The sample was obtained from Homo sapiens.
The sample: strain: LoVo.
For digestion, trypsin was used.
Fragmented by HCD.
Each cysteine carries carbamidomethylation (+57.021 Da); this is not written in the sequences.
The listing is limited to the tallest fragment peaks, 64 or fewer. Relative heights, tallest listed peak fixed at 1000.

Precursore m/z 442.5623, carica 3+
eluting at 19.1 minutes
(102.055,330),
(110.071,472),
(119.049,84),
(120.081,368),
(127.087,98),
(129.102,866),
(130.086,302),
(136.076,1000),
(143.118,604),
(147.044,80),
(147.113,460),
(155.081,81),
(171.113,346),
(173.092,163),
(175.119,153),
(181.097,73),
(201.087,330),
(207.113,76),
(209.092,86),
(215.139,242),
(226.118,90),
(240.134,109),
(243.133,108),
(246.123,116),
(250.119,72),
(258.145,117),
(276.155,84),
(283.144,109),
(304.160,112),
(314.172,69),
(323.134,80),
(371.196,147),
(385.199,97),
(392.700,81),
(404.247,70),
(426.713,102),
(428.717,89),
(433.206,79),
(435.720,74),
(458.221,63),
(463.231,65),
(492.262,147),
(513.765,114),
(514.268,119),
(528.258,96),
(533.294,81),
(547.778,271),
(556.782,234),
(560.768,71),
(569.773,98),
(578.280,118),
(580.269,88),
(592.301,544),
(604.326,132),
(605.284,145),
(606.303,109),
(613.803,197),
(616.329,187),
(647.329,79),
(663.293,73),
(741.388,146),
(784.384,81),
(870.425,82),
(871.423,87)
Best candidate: (+43.01)-VAEIEHAEKEK
Posterior probability: 99%
Lower-ranked matches: none in contention
Mods: carbamylation on the N-terminus
Chemical formula: C56H92N16O21
Calculated mass: 1324.6623 Da
Cleavages seen: 10 of 10
Protein match: T-complex protein 1 subunit beta (CCT2, P78371)
Fragment assignments: 102.055 [imm(E)]; 110.071 [imm(H)]; 129.102 [y(1)-H2O]; 130.086 [y(1)-NH3]; 147.113 [y(1)]; 258.145 [y(2)-H2O]; 276.155 [y(2)]; 314.172 [int(AEI)]; 371.196 [y(6) 2+]; 404.247 [y(3)]; 426.713 [y(7)-H2O 2+]; 435.720 [y(7) 2+]; 458.221 [int(AEKE)]; 492.262 [y(8) 2+]; 533.294 [y(4)]; 547.778 [y(9)-H2O 2+]; 556.782 [y(9) 2+]; 592.301 [y(10) 2+]; 604.326 [y(5)]; 741.388 [y(6)]; 870.425 [y(7)]; 871.423 [y(7) M+1]